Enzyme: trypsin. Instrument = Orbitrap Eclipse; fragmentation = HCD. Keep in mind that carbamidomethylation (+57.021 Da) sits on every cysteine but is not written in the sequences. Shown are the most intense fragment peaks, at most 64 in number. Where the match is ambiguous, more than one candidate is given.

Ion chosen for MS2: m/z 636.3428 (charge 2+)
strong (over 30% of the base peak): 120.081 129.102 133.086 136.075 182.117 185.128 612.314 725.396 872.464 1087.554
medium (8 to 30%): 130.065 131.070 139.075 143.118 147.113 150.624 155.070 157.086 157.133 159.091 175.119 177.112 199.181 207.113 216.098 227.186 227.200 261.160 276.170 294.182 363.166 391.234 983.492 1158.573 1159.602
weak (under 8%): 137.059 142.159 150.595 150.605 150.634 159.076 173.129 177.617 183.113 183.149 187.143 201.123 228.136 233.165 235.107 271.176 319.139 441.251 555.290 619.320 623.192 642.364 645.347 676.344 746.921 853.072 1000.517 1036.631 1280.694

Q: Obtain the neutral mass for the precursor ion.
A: 1270.671 Da. Working: subtract the proton mass 1.00728 from the m/z, then multiply by 2.

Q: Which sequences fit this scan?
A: LASQFIGNFFK (near certain, 99%)

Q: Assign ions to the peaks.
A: 120.081: imm(F), 129.102: y1-H2O, 147.113: y1, 157.133: a2, 185.128: b2, 276.170: y2-H2O, 294.182: y2, 319.139: internal GNF, 363.166: internal SQF, 441.251: y3, 555.290: y4, 612.314: y5, 642.364: b6-H2O, 725.396: y6, 872.464: y7, 983.492: y8-NH3, 1000.517: y8, 1087.554: y9, 1158.573: y10

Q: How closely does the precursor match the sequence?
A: Since the calculated m/z is 636.3428, the error works out to 0.0 ppm.

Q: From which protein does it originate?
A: Apoptosis inhibitor 5 homolog (cass, Q9V431), residues 44 to 54.